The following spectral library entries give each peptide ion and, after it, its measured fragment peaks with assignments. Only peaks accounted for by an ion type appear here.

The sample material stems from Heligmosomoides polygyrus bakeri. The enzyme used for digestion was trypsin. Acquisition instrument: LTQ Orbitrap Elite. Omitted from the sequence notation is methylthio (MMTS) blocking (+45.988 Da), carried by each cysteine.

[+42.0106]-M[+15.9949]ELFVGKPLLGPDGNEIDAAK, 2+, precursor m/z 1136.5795
1104.581 [100][parent-CH4SO²⁺]  432.184 [70][b3]  1409.729 [55][y14]  579.249 [47][b4]  319.096 [27][b2]
1086.507 [23][y11]  1594.844 [16][y16]  289.187 [15][y3]  817.406 [14][y8]  797.924 [13][y16²⁺]
515.252 [12][b4-CH4SO]  678.318 [12][b5]  368.182 [11][b3-CH4SO]  190.053 [11][b1]  1127.576 [8][parent-H2O²⁺]
847.460 [8][y17²⁺]  1199.591 [8][y12]  1029.485 [7][y10]  218.150 [7][y2]  920.997 [7][y18²⁺]
769.416 [6][y15²⁺]  129.101 [6][y1-H2O]  147.112 [5][y1]  977.537 [5][y19²⁺]  1693.907 [5][y17]
285.190 [4][internal-VGK]  705.370 [4][y14²⁺]  614.320 [4][b5-CH4SO]  1042.056 [4][y20²⁺]  1186.652 [4][b10]
390.203 [4][internal-ELF]  1455.755 [4][b13]  255.098 [3][b2-CH4SO]  1537.835 [3][y15]  1073.570 [3][b9]
735.339 [3][b6]  1840.986 [2][y18]  878.433 [2][b16²⁺]  551.254 [2][a4]  646.343 [2][y6]
1983.983 [2][b18]  1243.679 [1][b11]  452.320 [1][internal-KPLL]
Match confidence: 99%